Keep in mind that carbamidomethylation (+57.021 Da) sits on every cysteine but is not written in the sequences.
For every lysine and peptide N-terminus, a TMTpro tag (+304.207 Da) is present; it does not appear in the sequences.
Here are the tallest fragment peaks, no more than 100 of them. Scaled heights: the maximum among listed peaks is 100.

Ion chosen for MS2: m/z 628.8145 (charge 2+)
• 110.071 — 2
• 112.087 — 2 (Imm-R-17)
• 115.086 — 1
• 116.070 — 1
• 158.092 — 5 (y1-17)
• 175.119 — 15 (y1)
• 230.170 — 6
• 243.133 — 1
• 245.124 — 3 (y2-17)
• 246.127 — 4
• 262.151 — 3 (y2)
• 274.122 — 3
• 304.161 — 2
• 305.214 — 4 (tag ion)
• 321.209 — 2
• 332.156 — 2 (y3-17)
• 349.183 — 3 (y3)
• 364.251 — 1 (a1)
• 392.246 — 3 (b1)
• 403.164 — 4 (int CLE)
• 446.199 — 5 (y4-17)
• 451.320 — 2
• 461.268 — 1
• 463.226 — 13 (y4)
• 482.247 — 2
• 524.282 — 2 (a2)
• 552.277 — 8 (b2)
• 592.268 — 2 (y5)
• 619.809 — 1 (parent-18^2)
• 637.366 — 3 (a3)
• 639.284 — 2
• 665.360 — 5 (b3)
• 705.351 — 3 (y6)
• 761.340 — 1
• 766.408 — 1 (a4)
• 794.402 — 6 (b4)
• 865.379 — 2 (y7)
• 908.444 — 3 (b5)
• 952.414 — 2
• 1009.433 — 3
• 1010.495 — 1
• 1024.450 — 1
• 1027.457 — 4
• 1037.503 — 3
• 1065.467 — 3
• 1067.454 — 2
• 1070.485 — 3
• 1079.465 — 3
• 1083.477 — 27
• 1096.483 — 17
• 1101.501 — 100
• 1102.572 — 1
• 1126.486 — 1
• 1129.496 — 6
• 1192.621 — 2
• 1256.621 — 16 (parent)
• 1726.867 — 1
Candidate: SCLENSSR - almost certain, 99%
Chemical formula: C43[13C]7H86N14[15N]2O19S
Calculated mass: 1255.6151 Da
Backbone bonds with an ion: 7 of 7
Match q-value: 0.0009
Residues whose order the peaks leave open: none

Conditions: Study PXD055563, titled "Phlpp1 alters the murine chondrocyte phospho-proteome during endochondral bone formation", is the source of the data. Sampled organism(s): Mus musculus. Recorded for this sample: material: chondrocytes; extract: total protein (unenriched); fraction: 05. Digestion was done with trypsin. Instrument for these spectra: Orbitrap Fusion Lumos.